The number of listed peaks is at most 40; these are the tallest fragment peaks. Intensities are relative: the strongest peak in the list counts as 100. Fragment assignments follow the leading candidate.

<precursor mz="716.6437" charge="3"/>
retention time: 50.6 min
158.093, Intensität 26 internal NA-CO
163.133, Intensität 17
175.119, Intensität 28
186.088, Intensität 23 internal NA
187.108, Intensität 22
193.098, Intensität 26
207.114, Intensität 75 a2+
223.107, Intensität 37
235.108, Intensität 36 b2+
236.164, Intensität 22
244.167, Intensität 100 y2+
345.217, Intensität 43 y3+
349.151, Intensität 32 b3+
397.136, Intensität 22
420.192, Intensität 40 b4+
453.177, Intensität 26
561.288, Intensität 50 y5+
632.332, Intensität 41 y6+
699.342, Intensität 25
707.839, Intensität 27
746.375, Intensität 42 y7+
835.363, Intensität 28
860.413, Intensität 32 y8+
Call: SFNAQSYDSSSNNNASETPK (very likely)
Modifications: none | Molecular formula: C87H130N26O38 | Theoretical neutral mass: 2146.9039 Da | Error: +2.5 ppm | Share of listed intensity explained: 66% | Backbone bonds with an ion: 9 of 19 | Measured neutral mass: 2146.909 Da | Peptide ends: one end was not made by the enzyme | Residues the ladder does not order: S1-F2, Q5-N12, S16-E17, P19-K20

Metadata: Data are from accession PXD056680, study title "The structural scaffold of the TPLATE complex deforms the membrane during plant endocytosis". The analysed material came from Arabidopsis thaliana. The protease here was trypsin.